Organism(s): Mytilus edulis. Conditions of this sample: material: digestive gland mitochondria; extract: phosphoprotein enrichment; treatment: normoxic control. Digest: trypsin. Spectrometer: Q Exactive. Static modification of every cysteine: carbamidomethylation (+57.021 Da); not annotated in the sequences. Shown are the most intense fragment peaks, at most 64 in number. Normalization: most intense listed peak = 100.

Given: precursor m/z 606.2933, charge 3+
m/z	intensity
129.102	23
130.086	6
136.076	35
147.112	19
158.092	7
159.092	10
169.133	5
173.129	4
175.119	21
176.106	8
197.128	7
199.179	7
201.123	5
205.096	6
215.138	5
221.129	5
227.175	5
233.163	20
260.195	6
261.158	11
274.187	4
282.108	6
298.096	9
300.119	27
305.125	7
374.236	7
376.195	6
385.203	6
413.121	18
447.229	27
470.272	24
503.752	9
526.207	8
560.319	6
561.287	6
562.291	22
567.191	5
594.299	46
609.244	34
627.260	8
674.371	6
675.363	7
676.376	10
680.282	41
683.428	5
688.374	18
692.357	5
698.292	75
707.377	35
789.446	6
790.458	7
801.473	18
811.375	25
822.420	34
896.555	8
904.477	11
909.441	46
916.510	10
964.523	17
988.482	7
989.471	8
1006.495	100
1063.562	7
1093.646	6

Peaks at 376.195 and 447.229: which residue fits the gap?
Peak-to-peak difference 71.034; matches alanine (A), residue mass 71.037.

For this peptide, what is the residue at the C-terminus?
Arginine, written R.

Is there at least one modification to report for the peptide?
No.

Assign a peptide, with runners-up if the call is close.
HCDLTAIPSDLFANSR
Certainty: secure, 99%

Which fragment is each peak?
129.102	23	unassigned
130.086	6	unassigned
136.076	35	unassigned
147.112	19	unassigned
158.092	7	y1-17
159.092	10	unassigned
169.133	5	unassigned
173.129	4	unassigned
175.119	21	y1
176.106	8	unassigned
197.128	7	internal LT-18
199.179	7	unassigned
201.123	5	unassigned
205.096	6	unassigned
215.138	5	internal LT
221.129	5	unassigned
227.175	5	unassigned
233.163	20	internal LF-28
260.195	6	unassigned
261.158	11	internal LF
274.187	4	unassigned
282.108	6	internal PSD-18
298.096	9	b2
300.119	27	internal PSD
305.125	7	b5-18(2+)
374.236	7	unassigned
376.195	6	y3
385.203	6	unassigned
413.121	18	b3
447.229	27	y4
470.272	24	unassigned
503.752	9	y9(2+)
526.207	8	b4
560.319	6	unassigned
561.287	6	unassigned
562.291	22	unassigned
567.191	5	unassigned
594.299	46	y5
609.244	34	b5-18
627.260	8	b5
674.371	6	unassigned
675.363	7	unassigned
676.376	10	unassigned
680.282	41	b6-18
683.428	5	unassigned
688.374	18	unassigned
692.357	5	unassigned
698.292	75	b6
707.377	35	y6
789.446	6	unassigned
790.458	7	unassigned
801.473	18	unassigned
811.375	25	b7
822.420	34	y7
896.555	8	unassigned
904.477	11	unassigned
909.441	46	y8
916.510	10	unassigned
964.523	17	unassigned
988.482	7	y9-18
989.471	8	y9-17
1006.495	100	y9
1063.562	7	unassigned
1093.646	6	unassigned